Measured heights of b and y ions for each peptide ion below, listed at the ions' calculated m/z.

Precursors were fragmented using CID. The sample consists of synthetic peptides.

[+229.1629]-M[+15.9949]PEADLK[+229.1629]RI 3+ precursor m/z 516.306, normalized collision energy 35
323.2341 -- 140 "y3++"
377.2056 -- 40 "b1"
379.7761 -- 1000 "y4++"
472.8082 -- 500 "y6++"
585.8558 -- 60 "y8++"
603.3010 -- 80 "b3"
789.3651 -- 160 "b5"

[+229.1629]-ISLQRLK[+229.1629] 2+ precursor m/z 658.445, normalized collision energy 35
343.2543 -- 380 "b1"
376.2757 -- 600 "y1"
387.2634 -- 40 "y4++"
414.2687 -- 220 "b5++"
430.2863 -- 210 "b2"
443.8054 -- 50 "y5++"
470.8107 -- 100 "b6++"
487.3214 -- 100 "y6++"
489.3598 -- 370 "y2"
543.3704 -- 150 "b3"
645.4609 -- 130 "y3"
671.4290 -- 140 "b4"
773.5195 -- 190 "y4"
827.5300 -- 330 "b5"
886.6036 -- 160 "y5"
940.6141 -- 370 "b6"
973.6356 -- 1000 "y6"

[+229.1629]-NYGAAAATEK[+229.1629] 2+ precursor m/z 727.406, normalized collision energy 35
344.2131 -- 620 "b1"
376.2757 -- 730 "y1"
505.3183 -- 310 "y2"
507.2765 -- 500 "b2"
564.2979 -- 500 "b3"
606.3660 -- 630 "y3"
635.3350 -- 810 "b4"
677.4031 -- 820 "y4"
706.3721 -- 840 "b5"
748.4402 -- 700 "y5"
777.4092 -- 780 "b6"
819.4774 -- 770 "y6"
848.4464 -- 520 "b7"
890.5145 -- 320 "y7"
947.5359 -- 1000 "y8"
949.4941 -- 260 "b8"
1078.5366 -- 420 "b9"
1110.5992 -- 540 "y9"

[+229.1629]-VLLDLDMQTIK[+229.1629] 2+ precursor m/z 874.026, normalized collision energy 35
329.2386 -- 270 "b1"
376.2757 -- 380 "y1"
442.3227 -- 340 "b2"
489.3598 -- 150 "y2"
555.4067 -- 250 "b3"
590.4075 -- 230 "y3"
670.4337 -- 1000 "b4"
718.4661 -- 140 "y4"
783.5178 -- 190 "b5"
849.5065 -- 710 "y5"
898.5447 -- 690 "b6"
964.5335 -- 240 "y6"
1029.5852 -- 120 "b7"
1077.6176 -- 660 "y7"
1157.6438 -- 160 "b8"
1192.6445 -- 320 "y8"
1258.6914 -- 90 "b9"
1305.7285 -- 230 "y9"
1371.7755 -- 80 "b10"
1418.8126 -- 290 "y10"